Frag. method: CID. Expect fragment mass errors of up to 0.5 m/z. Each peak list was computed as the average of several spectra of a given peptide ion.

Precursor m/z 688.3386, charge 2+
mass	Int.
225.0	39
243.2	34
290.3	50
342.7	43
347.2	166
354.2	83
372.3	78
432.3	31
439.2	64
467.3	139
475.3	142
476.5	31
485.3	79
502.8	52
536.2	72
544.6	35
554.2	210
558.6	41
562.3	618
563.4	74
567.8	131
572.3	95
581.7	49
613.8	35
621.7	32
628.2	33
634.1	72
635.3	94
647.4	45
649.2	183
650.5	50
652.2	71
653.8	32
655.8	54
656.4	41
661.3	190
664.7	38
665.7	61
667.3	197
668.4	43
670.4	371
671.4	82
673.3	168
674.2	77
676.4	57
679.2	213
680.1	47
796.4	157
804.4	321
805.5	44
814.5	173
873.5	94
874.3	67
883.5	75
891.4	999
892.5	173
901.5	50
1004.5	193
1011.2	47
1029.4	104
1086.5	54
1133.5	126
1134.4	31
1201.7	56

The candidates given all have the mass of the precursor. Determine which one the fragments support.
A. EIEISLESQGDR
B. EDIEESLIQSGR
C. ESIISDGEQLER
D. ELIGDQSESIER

The peptide is EIEISLESQGDR (A).

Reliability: 99%
Peaks accounted for:
243.2	b2
290.3	y2
347.2	y3
354.2	b3-H2O
372.3	b3
467.3	b4-H2O
475.3	y4
485.3	b4
502.8	y9^2
554.2	b5-H2O
562.3	y5
563.4	y5 M+1
572.3	b5
667.3	b6-H2O
668.4	b6-H2O M+1
673.3	y6-H2O
679.2	prec-H2O^2
796.4	b7-H2O
804.4	y7
805.5	y7 M+1
814.5	b7
873.5	a8 or y8-H2O
883.5	b8-H2O
891.4	y8
892.5	y8 M+1
901.5	b8
1004.5	y9
1029.4	b9
1086.5	b10
1133.5	y10
1134.4	y10 M+1
1201.7	b11